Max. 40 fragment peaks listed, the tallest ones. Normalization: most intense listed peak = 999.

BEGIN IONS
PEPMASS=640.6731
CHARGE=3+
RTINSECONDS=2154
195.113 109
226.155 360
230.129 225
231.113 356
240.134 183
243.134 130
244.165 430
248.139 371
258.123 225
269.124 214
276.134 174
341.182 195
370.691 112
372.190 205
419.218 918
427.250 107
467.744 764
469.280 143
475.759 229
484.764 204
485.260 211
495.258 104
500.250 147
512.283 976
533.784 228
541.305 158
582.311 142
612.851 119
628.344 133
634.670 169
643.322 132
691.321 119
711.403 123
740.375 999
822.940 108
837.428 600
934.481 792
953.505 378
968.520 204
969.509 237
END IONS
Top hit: QFLEKPKDPPPMPGNPK (prob. 0.90)
Elemental formula: C88H138N22O24S
Calculated monoisotopic mass: 1918.9975 Da
Precursor error: -0.0 ppm
Residues whose order the peaks leave open: Q1-F2, L3-D8, P13-N15, P16-K17
Explained peaks: y2 244.165; y5 512.283; y6 643.322; y7 740.375; y7^2 370.691; y8 837.428; y8^2 419.218; y9 934.481; y9^2 467.744; y15^2 822.940; b2 276.134; y2-H2O 226.155; y3-NH3 341.182; y5-NH3 495.258; b2-H2O 258.123; b3-NH3 372.190; b4-H2O 500.250; b5-H2O 628.344; b7-H2O^2 427.250; b8-H2O 968.520; b8-NH3 969.509; b8-H2O^2 484.764; b8-NH3^2 485.260; b9-NH3^2 533.784; b10-NH3^2 582.311; a2 248.139; precursor-H2O^3 634.670; int. PP 195.113; int. LE 243.134; int. PGN 269.124; int. KPKD 469.280

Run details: Sample origin: Myxococcus xanthus DK 1622. Recorded for this sample: strain: DK1622 derivative. Peptides were generated by digestion with trypsin. Analysis was carried out on Q Exactive.